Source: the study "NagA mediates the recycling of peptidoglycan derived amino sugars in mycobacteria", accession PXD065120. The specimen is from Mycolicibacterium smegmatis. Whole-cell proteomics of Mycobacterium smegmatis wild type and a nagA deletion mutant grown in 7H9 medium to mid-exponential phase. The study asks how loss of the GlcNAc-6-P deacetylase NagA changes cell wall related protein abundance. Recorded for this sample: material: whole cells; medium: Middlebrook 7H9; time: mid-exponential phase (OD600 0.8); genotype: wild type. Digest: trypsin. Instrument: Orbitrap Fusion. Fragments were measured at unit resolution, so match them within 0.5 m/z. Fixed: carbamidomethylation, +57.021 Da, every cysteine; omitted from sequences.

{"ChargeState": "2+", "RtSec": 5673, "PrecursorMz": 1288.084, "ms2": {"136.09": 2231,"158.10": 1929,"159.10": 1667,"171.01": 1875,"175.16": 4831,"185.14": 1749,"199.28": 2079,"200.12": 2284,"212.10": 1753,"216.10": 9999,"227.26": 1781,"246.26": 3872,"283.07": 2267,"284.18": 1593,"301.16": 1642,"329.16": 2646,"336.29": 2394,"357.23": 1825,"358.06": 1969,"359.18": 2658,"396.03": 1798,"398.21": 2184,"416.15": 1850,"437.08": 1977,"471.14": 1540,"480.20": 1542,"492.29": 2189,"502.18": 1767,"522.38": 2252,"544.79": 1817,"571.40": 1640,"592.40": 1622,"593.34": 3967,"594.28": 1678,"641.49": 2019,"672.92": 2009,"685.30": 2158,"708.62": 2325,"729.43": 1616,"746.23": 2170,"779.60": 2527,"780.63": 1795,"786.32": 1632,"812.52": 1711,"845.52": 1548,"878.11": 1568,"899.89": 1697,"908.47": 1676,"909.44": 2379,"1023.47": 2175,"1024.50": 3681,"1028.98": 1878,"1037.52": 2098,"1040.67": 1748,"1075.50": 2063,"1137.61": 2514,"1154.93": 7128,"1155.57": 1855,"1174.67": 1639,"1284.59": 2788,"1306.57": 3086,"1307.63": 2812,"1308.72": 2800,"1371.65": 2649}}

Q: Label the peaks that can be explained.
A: 175.16 = y1; 246.26 = y2; 359.18 = y3; 522.38 = y4; 593.34 = y5; 908.47 = y8; 1023.47 = y9; 216.10 = b2; 329.16 = b3; 158.10 = y1-NH3; 1075.50 = b10-NH3; 301.16 = a3; 136.09 = imm Y; 594.28 = y5 iso1

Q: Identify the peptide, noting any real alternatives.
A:
1. TNIENGDANYLSM(+15.99)LDEADAYIAR	0.99

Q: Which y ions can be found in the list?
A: y1, y2, y3, y4, y5, y8 and y9.

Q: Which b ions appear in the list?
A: b2 and b3.

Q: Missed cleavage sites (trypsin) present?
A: No, none.

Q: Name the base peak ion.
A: At m/z 216.10: b2, corresponding to the first 2 residues (TN), charge 1+.